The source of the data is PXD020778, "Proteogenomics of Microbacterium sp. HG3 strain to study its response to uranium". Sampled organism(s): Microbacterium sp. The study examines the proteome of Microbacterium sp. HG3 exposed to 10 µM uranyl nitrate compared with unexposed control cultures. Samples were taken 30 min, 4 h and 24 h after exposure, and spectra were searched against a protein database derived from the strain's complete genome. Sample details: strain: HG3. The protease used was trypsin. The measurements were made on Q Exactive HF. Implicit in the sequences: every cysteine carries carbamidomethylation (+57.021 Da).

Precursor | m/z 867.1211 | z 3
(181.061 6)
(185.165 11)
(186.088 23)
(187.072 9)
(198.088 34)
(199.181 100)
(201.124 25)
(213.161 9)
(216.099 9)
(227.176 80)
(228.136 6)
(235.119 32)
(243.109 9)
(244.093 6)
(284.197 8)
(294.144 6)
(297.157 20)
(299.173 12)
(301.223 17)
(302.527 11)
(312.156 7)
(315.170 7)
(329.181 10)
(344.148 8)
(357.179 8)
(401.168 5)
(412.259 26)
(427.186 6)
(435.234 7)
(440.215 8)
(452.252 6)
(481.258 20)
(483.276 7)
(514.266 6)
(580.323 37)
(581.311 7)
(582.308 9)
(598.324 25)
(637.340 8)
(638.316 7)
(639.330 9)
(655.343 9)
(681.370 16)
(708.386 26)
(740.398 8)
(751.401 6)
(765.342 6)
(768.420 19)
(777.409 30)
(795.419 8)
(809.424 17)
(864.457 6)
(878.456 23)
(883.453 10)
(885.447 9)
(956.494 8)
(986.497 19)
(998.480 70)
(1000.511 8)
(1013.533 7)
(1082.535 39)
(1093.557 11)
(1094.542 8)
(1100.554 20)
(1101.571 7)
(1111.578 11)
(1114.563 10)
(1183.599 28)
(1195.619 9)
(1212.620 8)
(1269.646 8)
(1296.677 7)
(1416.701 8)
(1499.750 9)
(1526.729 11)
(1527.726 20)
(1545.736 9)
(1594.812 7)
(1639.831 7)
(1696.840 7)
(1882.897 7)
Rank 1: LLGQGEGIDDLTGFTPHVFVQSLVG
Probability correct: 0.99
Other candidates: none
Formula: C118H183N29O37 | Calculated monoisotopic mass: 2598.3330 Da | Precursor error: +3.3 ppm | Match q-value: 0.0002 | Measured neutral mass: 2598.341 Da
What each peak is: 199.18 is a2, 227.18 is b2, 243.11 is internal GQG, 244.09 is internal GEG, 284.20 is b3, 297.16 is internal VQS-H2O, 299.17 is internal LGQ, 315.17 is internal VQS, 329.18 is internal QSL, 344.15 is internal IDD, 357.18 is internal GEGI, 401.17 is internal GIDD, 412.26 is b4, 435.23 is internal TPHV, 452.25 is b5-NH3, 481.26 is internal PHVF, 483.28 is internal HVFV, 580.32 is internal PHVFV, 598.32 is b6, 637.34 is b7-H2O, 638.32 is b7-NH3, 655.34 is b7, 708.39 is internal PHVFVQ, 751.40 is b8-NH3, 768.42 is b8, 883.45 is b9, 998.48 is b10, 1093.56 is b11-H2O, 1094.54 is y21^2, 1111.58 is b11, 1212.62 is b12, 1269.65 is b13, 1416.70 is b14, 1499.75 is b15-H2O